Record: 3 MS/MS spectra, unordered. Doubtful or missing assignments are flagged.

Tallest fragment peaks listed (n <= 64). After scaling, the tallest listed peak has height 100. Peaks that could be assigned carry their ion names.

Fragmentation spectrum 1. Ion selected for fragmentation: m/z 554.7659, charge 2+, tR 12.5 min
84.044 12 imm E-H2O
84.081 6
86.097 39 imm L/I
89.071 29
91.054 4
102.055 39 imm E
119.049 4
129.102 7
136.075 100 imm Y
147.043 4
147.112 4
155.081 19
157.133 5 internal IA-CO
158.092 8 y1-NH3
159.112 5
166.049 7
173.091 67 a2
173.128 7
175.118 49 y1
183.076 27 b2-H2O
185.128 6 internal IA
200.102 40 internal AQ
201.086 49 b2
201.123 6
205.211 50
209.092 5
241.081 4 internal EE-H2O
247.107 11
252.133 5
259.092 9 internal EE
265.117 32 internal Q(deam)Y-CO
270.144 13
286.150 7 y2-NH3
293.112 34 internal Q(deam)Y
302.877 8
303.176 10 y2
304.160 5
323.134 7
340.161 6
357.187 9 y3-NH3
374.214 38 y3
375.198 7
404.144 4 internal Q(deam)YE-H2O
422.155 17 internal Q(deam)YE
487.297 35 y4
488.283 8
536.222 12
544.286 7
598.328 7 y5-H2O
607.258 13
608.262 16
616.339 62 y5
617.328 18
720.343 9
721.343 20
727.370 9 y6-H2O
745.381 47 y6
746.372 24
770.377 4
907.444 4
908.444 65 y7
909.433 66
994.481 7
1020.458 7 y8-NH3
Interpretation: AQ(deam)YEEIAQR
P(correct): 70%
Alternatives: AQYEEIAQR with an M+1 precursor (prob. 10%); other (prob. 20%)

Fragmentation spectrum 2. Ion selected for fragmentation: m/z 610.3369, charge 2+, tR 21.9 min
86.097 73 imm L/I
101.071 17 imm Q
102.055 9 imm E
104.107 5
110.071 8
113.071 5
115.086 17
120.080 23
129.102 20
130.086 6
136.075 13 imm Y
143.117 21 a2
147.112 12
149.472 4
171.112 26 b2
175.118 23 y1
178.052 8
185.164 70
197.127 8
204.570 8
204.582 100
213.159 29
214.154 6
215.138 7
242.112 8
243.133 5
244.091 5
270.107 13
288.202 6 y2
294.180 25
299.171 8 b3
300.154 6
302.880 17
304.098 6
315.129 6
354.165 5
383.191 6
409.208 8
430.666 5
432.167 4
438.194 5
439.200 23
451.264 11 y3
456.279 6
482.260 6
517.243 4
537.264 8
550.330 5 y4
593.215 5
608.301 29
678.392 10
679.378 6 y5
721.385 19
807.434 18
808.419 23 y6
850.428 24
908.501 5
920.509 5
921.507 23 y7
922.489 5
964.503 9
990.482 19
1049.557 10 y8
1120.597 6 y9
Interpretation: VAQLEQ(deam)VYIR
P(correct): 50%
Alternatives: VAQ(deam)LEQVYIR (prob. 45%)

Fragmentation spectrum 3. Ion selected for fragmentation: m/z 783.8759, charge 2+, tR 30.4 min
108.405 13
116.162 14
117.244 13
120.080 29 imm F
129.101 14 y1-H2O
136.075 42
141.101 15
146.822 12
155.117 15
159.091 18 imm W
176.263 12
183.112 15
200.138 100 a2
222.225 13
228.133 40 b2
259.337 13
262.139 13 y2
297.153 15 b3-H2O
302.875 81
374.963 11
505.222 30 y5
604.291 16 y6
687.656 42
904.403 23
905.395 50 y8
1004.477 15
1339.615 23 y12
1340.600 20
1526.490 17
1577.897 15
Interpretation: NISFTVWDVGGQ(deam)DK
P(correct): 85%
Alternatives: other (prob. 15%)

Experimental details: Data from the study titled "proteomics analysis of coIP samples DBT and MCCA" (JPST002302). Origin (species): Mus musculus. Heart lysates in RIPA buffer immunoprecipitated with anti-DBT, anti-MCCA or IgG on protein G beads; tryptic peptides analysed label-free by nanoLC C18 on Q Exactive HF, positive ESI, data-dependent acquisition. Peptides were produced with trypsin as the protease. Note that fragmentation was by HCD.